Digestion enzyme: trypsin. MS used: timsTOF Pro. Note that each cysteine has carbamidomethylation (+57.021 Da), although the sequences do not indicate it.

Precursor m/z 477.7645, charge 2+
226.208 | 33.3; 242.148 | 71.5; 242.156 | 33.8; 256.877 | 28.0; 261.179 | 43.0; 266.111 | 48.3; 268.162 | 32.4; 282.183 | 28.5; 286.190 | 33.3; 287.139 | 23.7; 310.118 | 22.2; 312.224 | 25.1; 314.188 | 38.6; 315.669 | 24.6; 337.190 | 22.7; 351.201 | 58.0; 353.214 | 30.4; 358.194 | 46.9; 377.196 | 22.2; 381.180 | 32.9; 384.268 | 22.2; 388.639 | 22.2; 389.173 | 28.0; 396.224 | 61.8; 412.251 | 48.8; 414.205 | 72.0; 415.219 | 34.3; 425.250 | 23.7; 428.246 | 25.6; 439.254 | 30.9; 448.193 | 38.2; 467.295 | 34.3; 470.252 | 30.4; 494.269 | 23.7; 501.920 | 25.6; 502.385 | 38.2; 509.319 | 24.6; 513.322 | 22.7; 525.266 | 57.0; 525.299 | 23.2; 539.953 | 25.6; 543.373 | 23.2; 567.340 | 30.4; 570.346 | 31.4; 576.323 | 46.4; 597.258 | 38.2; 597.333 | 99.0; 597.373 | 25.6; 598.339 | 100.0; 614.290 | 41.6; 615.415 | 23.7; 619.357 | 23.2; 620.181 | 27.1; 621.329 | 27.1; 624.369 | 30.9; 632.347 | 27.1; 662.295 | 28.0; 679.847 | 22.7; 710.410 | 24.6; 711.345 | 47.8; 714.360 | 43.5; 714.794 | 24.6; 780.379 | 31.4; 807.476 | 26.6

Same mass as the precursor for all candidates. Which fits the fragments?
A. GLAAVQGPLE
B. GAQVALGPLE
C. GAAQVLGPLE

A
The matched b and y ions number 6 for A, 4 for B and 4 for C.

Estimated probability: 98%
Fragment matches:
358.194	y3
415.219	y4
242.148	b3
412.251	b5
597.333	b7
807.476	b9
525.266	y5-H2O